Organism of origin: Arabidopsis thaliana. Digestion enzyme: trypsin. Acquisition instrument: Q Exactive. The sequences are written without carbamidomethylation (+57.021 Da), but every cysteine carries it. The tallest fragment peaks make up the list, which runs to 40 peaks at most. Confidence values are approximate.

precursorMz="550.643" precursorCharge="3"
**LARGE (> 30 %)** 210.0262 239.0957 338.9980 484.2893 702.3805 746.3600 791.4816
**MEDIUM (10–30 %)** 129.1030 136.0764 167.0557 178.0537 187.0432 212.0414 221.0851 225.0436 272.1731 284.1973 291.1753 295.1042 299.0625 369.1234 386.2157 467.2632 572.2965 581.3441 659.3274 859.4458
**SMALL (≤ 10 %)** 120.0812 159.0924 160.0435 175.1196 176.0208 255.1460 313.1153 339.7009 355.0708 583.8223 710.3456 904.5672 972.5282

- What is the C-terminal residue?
  Arginine, i.e. R.

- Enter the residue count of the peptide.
  15 amino acid residues.

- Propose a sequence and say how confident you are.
  KALGNPPLLSSWNPR
Estimated confidence: 0.99
Other possibilities: none in contention

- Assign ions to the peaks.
  159.0924 = W immonium; 175.1196 = y1; 255.1460 = y2-NH3; 272.1731 = y2; 291.1753 = b6 2+; 339.7009 = b7 2+; 386.2157 = y3; 467.2632 = b5-NH3; 484.2893 = b5; 572.2965 = y4; 581.3441 = b6; 583.8223 = y10 2+; 659.3274 = y5; 746.3600 = y6; 791.4816 = b8; 859.4458 = y7; 904.5672 = b9; 972.5282 = y8

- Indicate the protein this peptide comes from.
  Leucine-rich repeat protein FLOR 1 (FLR1, Q9LH52), residues 37 to 51 (other genes whose proteins hold it: 1).

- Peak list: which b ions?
  b5, b6, b7, b8 and b9.